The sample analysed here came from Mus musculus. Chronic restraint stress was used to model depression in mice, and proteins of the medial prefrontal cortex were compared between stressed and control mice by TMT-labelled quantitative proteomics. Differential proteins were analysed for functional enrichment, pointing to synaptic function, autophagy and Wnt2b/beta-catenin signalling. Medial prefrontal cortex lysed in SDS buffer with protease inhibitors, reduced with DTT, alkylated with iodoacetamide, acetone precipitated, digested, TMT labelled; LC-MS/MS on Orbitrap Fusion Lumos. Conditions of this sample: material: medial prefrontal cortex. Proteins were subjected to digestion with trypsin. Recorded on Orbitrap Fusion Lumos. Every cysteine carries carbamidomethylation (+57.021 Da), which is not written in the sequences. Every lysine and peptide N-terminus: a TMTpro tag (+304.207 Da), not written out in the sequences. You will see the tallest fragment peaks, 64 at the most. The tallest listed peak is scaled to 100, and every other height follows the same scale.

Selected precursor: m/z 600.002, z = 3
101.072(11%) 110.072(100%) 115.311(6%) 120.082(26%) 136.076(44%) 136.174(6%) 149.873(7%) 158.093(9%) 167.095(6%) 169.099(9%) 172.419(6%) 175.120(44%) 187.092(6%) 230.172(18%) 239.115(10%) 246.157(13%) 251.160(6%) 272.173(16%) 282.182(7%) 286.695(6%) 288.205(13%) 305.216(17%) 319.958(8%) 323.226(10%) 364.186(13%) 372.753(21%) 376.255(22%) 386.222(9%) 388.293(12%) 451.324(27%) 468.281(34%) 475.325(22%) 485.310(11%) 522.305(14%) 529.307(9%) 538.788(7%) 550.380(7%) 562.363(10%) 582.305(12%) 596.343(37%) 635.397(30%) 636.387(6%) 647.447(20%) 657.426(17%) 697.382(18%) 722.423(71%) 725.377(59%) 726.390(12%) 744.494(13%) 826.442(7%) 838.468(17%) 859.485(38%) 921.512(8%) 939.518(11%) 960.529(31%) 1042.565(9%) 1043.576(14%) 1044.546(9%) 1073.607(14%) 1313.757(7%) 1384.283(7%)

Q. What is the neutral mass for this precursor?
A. Using (m/z − 1.00728) × 3, the mass is 1796.984 Da.

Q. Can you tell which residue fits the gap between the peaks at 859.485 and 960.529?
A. The residue mass of threonine (T) is 101.048, which matches the gap of 101.044.

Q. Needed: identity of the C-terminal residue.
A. The residue is arginine (R).

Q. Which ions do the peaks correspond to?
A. {"immonium Q": 101.07, "immonium H": 110.07, "immonium Y": 136.08, "y1-NH3": 158.09, "y1": 175.12, "TH internal": 239.12, "y2": 246.16, "whole tag": 305.22, "SIY internal": 364.19, "b1": 468.28, "y4": 522.31, "b6++": 538.79, "b7++": 582.31, "b2": 596.34, "y5": 635.40, "a3": 697.38, "y6": 722.42, "b3": 725.38, "b4": 838.47, "y7": 859.49, "b5-H2O": 921.51, "b5": 939.52, "y8": 960.53, "y9": 1073.61}

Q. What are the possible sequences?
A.
- YQEITHSIYLAR - 0.99

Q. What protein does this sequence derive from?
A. Tyrosine-protein kinase BAZ1B (Baz1b, Q9Z277), residues 1025 to 1036.

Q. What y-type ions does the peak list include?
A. y1, y2, y4, y5, y6, y7, y8 and y9.

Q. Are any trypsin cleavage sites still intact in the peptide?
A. It has none.

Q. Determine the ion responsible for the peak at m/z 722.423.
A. The peak at m/z 722.423 is the ion y6, which here means the last 6 residues (SIYLAR), charge 1+.